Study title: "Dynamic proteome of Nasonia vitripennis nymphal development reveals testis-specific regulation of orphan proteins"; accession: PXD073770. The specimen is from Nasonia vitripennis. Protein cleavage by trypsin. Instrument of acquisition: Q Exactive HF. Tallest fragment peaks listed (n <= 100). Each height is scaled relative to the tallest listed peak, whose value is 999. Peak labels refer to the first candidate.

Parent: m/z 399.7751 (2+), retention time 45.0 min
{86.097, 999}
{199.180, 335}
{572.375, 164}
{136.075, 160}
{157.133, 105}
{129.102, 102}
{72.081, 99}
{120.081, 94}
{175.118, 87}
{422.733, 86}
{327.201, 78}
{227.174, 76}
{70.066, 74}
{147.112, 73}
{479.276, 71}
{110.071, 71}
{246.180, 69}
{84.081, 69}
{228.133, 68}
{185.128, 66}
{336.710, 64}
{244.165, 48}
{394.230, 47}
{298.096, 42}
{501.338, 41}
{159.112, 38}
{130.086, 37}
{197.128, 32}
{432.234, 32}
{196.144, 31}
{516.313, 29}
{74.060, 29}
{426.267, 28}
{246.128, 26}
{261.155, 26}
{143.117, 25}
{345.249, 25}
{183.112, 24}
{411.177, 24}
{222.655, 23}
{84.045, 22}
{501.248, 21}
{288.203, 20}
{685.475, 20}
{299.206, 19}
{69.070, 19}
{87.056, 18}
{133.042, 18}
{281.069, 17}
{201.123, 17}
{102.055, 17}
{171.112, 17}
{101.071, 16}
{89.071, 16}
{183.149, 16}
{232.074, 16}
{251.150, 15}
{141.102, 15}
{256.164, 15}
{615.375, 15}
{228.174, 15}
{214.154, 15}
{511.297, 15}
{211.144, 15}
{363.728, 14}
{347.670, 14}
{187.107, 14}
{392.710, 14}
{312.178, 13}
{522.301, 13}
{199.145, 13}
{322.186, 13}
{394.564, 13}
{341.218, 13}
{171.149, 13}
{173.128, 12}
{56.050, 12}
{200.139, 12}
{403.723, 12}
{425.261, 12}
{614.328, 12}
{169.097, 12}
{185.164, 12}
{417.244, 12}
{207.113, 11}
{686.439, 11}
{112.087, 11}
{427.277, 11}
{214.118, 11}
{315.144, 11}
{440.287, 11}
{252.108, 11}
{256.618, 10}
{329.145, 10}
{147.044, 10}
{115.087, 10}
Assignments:
y1 +K: 147.112
y2 +V: 246.180
y3 +V: 345.249
y5 +GV: 501.338
y6 +A: 572.375
b2 +LL: 227.174
y1-18: 129.102
y1-17: 130.086
a2: 199.180
internal LA-28: 157.133
internal VV-28: 171.149
internal LA: 185.128
internal VV: 199.145
internal AGV: 228.133
internal GVV: 256.164
internal AGVV: 327.201
internal LAGV: 341.218
V immonium: 72.081
K-17 immonium: 84.081
L/I immonium: 86.097
Suggested sequence: LLAGVVVK
Conf.: 99%
Elemental formula: C38H71N9O9
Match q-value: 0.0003
Organism: Nasonia vitripennis
Neutral mass: 797.536 Da
Order taken from the database: G4-V5